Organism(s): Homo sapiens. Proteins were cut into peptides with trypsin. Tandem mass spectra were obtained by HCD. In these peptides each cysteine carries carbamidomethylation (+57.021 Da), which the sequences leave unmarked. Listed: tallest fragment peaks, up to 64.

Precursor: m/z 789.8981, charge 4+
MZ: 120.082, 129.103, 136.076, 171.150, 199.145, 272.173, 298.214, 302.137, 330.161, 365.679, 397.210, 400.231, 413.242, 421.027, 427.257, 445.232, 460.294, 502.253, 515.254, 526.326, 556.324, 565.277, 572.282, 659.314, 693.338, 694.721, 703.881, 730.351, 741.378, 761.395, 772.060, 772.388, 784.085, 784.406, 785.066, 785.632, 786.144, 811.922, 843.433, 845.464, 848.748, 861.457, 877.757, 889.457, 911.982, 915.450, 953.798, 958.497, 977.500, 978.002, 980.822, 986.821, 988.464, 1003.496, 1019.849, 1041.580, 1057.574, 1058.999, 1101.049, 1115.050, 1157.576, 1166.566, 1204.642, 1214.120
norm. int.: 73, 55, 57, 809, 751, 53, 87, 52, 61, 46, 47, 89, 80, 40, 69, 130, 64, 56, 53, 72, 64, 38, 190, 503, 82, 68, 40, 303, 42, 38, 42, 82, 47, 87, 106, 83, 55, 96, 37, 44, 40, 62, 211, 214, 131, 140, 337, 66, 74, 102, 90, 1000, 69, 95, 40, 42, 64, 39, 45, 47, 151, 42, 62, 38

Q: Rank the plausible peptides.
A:
  VVVDLSEQEEEKVELKESENLASGDQPR | 99%

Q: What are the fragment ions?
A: 171.150 = a2, 199.145 = b2, 272.173 = y2, 298.214 = b3, 330.161 = y6^2+, 365.679 = y7^2+, 400.231 = y3, 413.242 = b4, 427.257 = int. VVDL, 515.254 = y4, 526.326 = b5, 572.282 = y5, 659.314 = y6, 730.351 = y7, 772.060 = b20^3+, 772.388 = y14^2+, 843.433 = y8, 848.748 = y22^3+, 877.757 = y23^3+, 915.450 = y24^3+, 953.798 = y25^3+, 986.821 = y26^3+, 1019.849 = y27^3+, 1157.576 = b20^2+, 1214.120 = b21^2+

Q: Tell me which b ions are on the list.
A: b2, b3, b4, b5, b20 and b21.